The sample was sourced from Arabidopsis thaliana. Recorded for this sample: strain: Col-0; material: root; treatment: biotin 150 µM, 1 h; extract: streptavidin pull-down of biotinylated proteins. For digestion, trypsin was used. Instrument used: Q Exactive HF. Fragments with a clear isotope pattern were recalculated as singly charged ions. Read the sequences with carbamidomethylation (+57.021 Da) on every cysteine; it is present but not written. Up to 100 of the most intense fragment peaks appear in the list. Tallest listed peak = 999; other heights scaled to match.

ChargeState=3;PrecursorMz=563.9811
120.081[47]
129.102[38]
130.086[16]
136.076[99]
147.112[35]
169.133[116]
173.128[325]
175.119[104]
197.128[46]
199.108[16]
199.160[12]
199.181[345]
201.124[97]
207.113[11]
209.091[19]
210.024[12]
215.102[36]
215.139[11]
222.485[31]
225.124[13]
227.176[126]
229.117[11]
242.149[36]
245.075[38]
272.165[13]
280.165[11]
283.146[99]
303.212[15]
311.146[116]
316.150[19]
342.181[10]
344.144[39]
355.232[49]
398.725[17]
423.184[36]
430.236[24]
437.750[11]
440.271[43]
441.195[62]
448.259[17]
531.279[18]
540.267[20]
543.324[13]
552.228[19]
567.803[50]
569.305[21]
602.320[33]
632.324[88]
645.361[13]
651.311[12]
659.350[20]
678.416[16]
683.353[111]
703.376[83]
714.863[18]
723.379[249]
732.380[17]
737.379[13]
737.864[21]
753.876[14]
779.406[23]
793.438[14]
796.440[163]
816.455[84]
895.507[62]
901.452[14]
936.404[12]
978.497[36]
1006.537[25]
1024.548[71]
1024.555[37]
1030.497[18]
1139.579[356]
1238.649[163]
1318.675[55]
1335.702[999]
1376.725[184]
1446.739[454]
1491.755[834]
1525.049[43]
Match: LLQPVDEVLNEHKR (confidence 99%)
Modified residues: none
Molecular formula: C74H124N22O23
Error: +0.3 ppm
Cleavages seen: 12 of 13
Order not fixed by the main ion series: none
Peak labels: 175.119 is y1, 303.212 is y2, 440.271 is y3, 569.305 is y4, 683.353 is y5, 342.181 is y5++, 796.440 is y6, 398.725 is y6++, 895.507 is y7, 448.259 is y7++, 1024.555 is y8, 1139.579 is y9, 1238.649 is y10, 1335.702 is y11, 732.380 is y12++, 227.176 is b2, 355.232 is b3, 779.406 is y6-NH3, 1006.537 is y8-H2O, 1318.675 is y11-NH3, 659.350 is y11-H2O++, 1446.739 is y12-NH3, 723.379 is y12-H2O++, 199.181 is a2, 169.133 is internal-PV-CO, 197.128 is internal-PV, 201.124 is internal-EV-CO, 215.102 is internal-VD, 229.117 is internal-EV, 242.149 is internal-LQ, 245.075 is internal-DE, 344.144 is internal-VDE, 441.195 is internal-PVDE, 540.267 is internal-PVDEV